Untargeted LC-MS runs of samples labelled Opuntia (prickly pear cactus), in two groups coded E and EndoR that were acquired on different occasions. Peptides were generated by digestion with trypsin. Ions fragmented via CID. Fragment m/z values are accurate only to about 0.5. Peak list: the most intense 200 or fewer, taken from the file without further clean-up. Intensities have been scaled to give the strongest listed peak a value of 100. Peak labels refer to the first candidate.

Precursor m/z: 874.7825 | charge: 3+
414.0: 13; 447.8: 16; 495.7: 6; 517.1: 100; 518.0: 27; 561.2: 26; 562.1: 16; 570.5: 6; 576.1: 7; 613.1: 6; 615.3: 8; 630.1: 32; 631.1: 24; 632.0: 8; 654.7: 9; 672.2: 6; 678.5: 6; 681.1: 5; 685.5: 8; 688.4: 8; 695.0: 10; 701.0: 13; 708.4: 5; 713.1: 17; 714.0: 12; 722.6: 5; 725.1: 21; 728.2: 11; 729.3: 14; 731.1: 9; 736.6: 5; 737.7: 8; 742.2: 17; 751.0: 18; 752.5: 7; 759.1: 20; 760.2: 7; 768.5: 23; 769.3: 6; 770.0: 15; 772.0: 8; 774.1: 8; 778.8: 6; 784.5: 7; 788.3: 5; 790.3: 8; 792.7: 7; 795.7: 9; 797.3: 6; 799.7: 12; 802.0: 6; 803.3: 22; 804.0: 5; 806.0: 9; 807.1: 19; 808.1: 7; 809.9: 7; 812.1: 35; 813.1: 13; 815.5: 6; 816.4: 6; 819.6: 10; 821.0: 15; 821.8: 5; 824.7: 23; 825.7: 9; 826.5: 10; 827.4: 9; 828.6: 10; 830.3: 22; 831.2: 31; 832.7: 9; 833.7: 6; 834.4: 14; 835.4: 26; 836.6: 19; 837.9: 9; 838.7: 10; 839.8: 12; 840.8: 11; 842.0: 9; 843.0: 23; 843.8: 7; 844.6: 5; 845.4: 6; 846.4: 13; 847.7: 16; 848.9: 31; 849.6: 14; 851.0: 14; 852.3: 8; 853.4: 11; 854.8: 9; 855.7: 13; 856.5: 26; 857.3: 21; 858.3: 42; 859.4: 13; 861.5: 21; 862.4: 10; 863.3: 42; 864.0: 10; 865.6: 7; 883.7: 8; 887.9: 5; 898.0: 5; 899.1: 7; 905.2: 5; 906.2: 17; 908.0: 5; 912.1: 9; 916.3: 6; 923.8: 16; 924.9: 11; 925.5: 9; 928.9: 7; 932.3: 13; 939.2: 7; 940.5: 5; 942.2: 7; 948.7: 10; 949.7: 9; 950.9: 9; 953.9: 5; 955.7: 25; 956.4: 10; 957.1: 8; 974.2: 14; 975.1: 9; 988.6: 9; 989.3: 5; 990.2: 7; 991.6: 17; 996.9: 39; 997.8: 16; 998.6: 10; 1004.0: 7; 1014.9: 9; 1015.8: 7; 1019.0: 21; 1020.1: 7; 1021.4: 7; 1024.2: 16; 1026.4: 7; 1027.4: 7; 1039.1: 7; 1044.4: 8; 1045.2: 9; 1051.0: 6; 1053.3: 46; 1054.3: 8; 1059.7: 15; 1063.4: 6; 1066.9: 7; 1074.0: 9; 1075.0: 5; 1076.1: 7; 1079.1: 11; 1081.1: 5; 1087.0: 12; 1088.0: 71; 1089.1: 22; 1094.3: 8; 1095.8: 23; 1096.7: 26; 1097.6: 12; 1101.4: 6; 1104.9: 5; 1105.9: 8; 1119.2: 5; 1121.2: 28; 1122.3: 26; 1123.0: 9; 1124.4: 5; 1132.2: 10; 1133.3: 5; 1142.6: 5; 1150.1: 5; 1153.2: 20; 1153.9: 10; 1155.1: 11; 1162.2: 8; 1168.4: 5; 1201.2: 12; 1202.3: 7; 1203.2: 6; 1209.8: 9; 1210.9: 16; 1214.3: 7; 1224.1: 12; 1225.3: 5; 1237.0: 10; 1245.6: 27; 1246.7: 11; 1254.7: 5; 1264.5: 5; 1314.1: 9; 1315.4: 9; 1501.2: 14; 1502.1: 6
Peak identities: 925.5 [y9], 812.1 [y16 2+], 701.0 [b13 2+], 849.6 [b16 2+ +TPV], 906.2 [b17 2+ +L], 955.7 [b18 2+ +V], 1024.2 [b19 2+ +H], 1059.7 [b20 2+ +A], 1088.0 [b21 2+ +G]
Leading candidate: DAINPTLM[+15.9949]QTLEGTPVLVHAGPFAN - low
Precursor neutral mass: 2621.326 Da